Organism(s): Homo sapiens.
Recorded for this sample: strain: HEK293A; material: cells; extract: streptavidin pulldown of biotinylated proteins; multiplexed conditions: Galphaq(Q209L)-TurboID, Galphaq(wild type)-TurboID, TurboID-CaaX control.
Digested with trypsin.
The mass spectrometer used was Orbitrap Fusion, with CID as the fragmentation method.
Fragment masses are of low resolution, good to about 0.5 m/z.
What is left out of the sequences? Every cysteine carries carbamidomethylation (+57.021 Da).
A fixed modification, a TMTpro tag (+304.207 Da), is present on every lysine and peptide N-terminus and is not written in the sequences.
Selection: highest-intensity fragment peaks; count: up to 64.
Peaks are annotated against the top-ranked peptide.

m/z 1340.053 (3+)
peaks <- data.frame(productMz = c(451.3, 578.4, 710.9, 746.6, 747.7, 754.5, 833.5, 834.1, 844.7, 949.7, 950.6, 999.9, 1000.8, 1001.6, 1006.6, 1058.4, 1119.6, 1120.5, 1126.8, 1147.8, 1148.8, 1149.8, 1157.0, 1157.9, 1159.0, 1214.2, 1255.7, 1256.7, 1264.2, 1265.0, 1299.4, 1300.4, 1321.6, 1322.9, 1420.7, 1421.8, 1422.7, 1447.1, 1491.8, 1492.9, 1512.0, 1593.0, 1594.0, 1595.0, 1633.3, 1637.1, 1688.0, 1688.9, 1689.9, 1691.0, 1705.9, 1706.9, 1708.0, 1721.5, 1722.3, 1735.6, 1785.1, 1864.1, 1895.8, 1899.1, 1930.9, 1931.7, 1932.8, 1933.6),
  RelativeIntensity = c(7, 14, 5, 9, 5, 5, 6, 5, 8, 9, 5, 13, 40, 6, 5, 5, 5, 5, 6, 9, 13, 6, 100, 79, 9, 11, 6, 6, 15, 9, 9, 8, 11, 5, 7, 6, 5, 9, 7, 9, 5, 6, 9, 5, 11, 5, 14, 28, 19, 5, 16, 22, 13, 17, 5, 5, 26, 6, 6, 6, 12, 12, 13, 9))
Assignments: 451.3 [y1], 578.4 [b3], 746.6 [b5 or b13(2+)], 754.5 [y4], 833.5 [b6], 1000.8 [y12(2+)], 1058.4 [y13(2+)], 1119.6 [b9], 1147.8 [y27(3+)], 1157.0 [y15(2+)], 1214.2 [y16(2+)], 1256.7 [y8], 1264.2 [y17(2+)], 1321.6 [b11], 1420.7 [b12], 1421.8 [b12+i], 1491.8 [b13], 1593.0 [b14], 1633.3 [b26(2+)], 1637.1 [y25(2+)], 1688.0 [b15-H2O], 1688.9 [y9], 1689.9 [y9+i], 1705.9 [b15], 1899.1 [y11]
Candidate: ATTPASTANSDVATIPTDTPLKEEN[Deamidated]EGFVK
Assignment confidence: 50%
Other contenders: ATTPASTANSDVATIPTDTPLKEENEGFVK isolated at M+1 (prob. 5%); anything else (prob. 45%)
Neutral mass: 4017.137 Da